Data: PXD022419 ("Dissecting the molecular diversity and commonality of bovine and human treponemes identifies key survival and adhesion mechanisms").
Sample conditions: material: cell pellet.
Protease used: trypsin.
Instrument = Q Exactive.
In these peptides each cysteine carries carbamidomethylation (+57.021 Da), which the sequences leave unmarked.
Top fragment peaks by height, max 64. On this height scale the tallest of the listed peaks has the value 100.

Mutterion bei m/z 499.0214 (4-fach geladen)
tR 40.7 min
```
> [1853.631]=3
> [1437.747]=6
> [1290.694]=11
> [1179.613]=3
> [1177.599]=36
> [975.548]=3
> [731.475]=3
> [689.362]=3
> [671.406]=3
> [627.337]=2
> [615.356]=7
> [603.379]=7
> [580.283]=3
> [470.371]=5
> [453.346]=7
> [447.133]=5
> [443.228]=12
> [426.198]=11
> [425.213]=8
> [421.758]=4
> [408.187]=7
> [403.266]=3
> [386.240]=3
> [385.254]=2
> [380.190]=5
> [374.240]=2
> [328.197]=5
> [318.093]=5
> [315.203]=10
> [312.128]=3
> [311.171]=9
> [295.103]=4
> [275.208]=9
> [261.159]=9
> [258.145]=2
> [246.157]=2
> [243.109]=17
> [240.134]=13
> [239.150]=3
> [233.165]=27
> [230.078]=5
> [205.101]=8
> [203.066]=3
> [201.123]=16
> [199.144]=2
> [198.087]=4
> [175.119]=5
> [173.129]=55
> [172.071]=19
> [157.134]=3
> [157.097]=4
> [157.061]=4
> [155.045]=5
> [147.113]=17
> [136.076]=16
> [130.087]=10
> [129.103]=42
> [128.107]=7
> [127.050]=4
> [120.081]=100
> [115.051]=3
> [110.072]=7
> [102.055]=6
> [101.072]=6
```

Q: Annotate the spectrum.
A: 120.081 [immonium F] | 173.129 [a2] | 129.103 [y1-18] | 1177.599 [y10] | 233.165 [int. IF-28] | 172.071 [int. GN] | 243.109 [int. GNA] | 147.113 [y1] | 201.123 [b2] | 240.134 [b3-18] | 443.228 [b5] | 1290.694 [y11] | 426.198 [b5-17] | 130.087 [y1-17] | 261.159 [int. IF] | 275.208 [y2] | 425.213 [b5-18] | 603.379 [y5] | 101.072 [immonium Q] | 1437.747 [y12] | 102.055 [immonium E] | 318.093 [int. SDD] | 447.133 [int. SDDE] | 421.758 [y7-18^2+] | 203.066 [int. SD] | 975.548 [y8] | 731.475 [y6] | 386.240 [y3-17] | 403.266 [y3] | 258.145 [b3] | 385.254 [y3-18]

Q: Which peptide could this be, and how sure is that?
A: SIGNAIFLSDDEKTVQKK, probability 0.99

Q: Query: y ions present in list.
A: y1, y2, y3, y5, y6, y8, y10, y11 and y12.

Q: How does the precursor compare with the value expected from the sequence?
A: A theoretical m/z of 499.0205 puts the error at +1.9 ppm.

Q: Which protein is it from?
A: Tryptophan--tRNA ligase (trpS, A0A0B7GX31, Treponema phagedenis), residues 201 to 218.